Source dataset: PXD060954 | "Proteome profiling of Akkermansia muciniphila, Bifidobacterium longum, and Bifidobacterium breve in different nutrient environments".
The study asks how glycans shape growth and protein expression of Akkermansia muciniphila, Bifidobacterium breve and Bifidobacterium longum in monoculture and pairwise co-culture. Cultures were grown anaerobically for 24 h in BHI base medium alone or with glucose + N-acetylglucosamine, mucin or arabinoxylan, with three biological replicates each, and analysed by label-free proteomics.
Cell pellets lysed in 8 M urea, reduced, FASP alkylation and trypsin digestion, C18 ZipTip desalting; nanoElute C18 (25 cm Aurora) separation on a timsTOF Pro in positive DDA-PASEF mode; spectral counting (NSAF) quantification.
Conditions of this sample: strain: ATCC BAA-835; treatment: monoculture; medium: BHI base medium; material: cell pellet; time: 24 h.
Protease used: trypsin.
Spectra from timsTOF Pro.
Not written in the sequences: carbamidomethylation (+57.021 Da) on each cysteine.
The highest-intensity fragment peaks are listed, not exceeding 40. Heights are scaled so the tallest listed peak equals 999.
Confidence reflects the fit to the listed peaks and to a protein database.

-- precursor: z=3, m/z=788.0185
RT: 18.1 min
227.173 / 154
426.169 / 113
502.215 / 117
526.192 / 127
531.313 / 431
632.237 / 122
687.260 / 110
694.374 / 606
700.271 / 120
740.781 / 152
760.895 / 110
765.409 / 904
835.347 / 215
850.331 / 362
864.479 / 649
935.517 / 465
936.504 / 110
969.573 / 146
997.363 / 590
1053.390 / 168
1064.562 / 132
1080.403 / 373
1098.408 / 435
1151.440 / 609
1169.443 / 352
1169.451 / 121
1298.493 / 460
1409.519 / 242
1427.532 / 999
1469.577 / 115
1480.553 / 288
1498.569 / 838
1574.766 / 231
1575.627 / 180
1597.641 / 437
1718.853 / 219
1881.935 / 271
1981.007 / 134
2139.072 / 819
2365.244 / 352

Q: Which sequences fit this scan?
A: DADRDNYM(+15.99)TAEEAVAYGLVDK
Certainty: 99%

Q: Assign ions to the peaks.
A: 1427.532 = b12 | 765.409 = y7 | 1498.569 = b13 | 864.479 = y8 | 1151.440 = b10-H2O | 694.374 = y6 | 997.363 = b8 | 935.517 = y9 | 1298.493 = b11 | 1597.641 = b14 | 1098.408 = b9 | 531.313 = y5 | 1080.403 = b9-H2O | 850.331 = b7 | 1480.553 = b13-H2O | 1409.519 = b12-H2O | 740.781 = b13-H2O++ | 1064.562 = y10 | 526.192 = internal NYM(+15.99)T | 1169.451 = b10 | 687.260 = b6

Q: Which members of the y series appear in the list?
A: y5, y6, y7, y8, y9 and y10.

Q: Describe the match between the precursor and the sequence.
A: -4.0 ppm, based on a calculated m/z of 788.0216.

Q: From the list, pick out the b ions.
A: b6, b7, b8, b9, b10, b11, b12, b13 and b14.

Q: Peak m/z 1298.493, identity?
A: m/z: 1298.493 | Ion: b11 | Description: the first 11 residues (DADRDNYMTAE), charge 1+